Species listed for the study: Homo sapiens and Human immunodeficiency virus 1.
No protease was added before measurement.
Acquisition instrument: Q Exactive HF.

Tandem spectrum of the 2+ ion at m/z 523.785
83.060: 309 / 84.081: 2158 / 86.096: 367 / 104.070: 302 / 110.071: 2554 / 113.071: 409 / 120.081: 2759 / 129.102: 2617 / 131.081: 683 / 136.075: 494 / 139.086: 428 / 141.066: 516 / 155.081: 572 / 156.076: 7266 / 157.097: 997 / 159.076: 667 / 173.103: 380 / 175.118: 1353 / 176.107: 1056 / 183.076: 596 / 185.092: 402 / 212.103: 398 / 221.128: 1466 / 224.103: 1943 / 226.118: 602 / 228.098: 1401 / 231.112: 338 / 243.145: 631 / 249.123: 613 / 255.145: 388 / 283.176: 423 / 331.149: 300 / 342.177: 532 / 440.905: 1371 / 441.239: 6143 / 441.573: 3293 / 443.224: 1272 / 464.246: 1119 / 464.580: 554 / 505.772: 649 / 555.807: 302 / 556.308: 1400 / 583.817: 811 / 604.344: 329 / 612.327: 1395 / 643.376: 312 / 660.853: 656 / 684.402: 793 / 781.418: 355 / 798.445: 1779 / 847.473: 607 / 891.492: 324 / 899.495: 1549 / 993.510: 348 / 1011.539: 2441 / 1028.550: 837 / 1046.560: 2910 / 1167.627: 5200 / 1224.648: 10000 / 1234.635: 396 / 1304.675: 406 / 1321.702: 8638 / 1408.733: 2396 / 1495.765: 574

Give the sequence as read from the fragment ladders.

Neutral precursor mass: 1045.555 Da, from m/z 523.785 at charge 2+.

y series (read from the C-terminus; start 19.018, water plus a proton):
y1 156.076: +137.058 = H
y2 255.145: +99.069 = V
y3 342.177: +87.032 = S
y4 443.224: +101.047 = T
y5 556.308: +113.084 = L/I
y6 684.402: +128.094 = K
y7 798.445: +114.043 = N
y8 899.495: +101.050 = T
What is left from the last y ion to MH+: 147.07 = F

Reading the b ions from the N-terminus, with a proton (1.007) as the start:
b2 249.123: +248.116 = a gap consistent with F + T
b ion 604.344: +355.221 = an open gap
b ion 891.492: +287.148 = a gap consistent with M + R
Last b -> MH+ - H2O (whole peptide): 137.06 = H

Match: FTNKITSVH, calculated mass 1045.556 Da. The mass differences alone cannot distinguish L from I.

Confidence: 99%
Assigned peaks: 84.081 is immonium K-17; 86.096 is immonium L/I; 110.071 is immonium H; 120.081 is immonium F; 156.076 is y1; 221.128 is a2; 231.112 is b2-18; 249.123 is b2; 255.145 is y2; 342.177 is y3; 443.224 is y4; 556.308 is y5; 604.344 is b5; 684.402 is y6; 781.418 is y7-17; 798.445 is y7; 891.492 is b8; 899.495 is y8; 1046.560 is precursor